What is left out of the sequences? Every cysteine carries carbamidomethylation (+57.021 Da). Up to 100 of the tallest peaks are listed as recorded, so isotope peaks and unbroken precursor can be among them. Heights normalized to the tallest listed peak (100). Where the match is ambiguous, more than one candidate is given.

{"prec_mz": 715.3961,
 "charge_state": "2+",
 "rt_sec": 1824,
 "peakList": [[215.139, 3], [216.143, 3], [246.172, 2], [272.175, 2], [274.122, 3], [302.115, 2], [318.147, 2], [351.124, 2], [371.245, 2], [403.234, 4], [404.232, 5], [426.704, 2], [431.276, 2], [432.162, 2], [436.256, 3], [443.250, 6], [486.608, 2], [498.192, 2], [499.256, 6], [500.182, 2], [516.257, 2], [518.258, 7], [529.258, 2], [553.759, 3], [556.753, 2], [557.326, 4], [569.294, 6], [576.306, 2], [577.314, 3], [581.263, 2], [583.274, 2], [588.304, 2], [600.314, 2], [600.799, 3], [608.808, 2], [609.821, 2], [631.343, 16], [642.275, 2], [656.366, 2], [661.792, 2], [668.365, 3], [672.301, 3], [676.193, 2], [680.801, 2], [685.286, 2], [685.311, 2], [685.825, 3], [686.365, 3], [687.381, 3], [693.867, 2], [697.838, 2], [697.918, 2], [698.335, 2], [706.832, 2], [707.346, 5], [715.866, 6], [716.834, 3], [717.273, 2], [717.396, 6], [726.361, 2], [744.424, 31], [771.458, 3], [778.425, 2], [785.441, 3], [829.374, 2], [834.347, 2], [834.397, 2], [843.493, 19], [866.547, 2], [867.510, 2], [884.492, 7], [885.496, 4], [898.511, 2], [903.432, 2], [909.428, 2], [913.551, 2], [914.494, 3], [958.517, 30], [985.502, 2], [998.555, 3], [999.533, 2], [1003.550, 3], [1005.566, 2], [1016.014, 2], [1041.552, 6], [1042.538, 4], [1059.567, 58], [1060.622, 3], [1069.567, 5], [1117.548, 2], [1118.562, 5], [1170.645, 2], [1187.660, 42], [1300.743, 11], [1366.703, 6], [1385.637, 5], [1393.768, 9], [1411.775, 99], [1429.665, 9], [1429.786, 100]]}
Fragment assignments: y(3) 403.234 | y(4) 518.258 | y(5) 631.343 | y(6) 744.424 | y(7) 843.493 | y(8) 958.517 | y(9) 1059.567 | y(10) 1187.660 | y(11) 1300.743 | b(6) 686.365 | y(9)-H2O 1041.552 | y(9)-NH3 1042.538 | y(10)-NH3 1170.645 | b(5)-H2O 569.294 | b(6)-H2O 668.365 | a(2) 215.139 | prec 1429.786
ID: ELKTDVLIDEVR
How sure: 99%
Modifications: none; Elemental formula: C62H108N16O22; Precursor mass error: -3.3 ppm; From protein: Aconitate hydratase B (acnB, P36683); Protein positions: 329-340; Order not fixed by the main ion series: E10-R12

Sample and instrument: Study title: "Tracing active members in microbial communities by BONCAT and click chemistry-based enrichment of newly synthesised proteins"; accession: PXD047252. The study's record names Saccharomyces cerevisiae and Escherichia coli str. K-12 substr. W3110. Protein digestion was performed with trypsin. The instrument in this experiment was Bruker Daltonics timsTOF series.